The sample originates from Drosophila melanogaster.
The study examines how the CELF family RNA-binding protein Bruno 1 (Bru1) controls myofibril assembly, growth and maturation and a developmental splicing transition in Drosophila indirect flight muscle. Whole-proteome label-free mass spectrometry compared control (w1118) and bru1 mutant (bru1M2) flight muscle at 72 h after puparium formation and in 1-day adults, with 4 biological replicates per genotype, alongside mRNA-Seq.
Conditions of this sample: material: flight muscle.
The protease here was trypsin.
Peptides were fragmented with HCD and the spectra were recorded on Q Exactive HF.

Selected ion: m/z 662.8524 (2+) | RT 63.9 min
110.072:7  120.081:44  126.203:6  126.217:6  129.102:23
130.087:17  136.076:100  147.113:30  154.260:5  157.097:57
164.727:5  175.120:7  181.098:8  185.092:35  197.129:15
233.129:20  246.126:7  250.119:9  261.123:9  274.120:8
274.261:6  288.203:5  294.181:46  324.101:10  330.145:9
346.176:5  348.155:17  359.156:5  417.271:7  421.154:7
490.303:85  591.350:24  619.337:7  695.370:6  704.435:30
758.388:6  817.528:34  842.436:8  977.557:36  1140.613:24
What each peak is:
* 147.113 = y1
* 294.181 = y2
* 490.303 = y4
* 591.350 = y5
* 704.435 = y6
* 977.557 = y8
* 1140.613 = y9
* 619.337 = y10++
* 185.092 = b2
* 348.155 = b3
* 129.102 = y1-H2O
* 130.087 = y1-NH3
* 330.145 = b3-H2O
* 157.097 = a2
* 197.129 = int. PV
* 233.129 = int. PY-CO
* 246.126 = int. C(+57.02)I-CO
* 261.123 = int. PY
* 274.120 = int. C(+57.02)I
* 324.101 = int. YC(+57.02)
* 421.154 = int. PYC(+57.02)
* 120.081 = imm. F
* 136.076 = imm. Y
Candidate: SPYC(+57.02)ILTPVFK
Estimated confidence: near certain, 99%
Modified residues: carbamidomethylation on C4; Formula: C63H97N13O16S; Mass error: +0.4 ppm; Explained intensity: 83%; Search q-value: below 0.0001; Protein: Nuclear pore complex protein Nup50 (Nup50, Q7K0D8); Precursor neutral mass: 1323.690 Da; Residues whose order the peaks leave open: C4-I5, P8-V9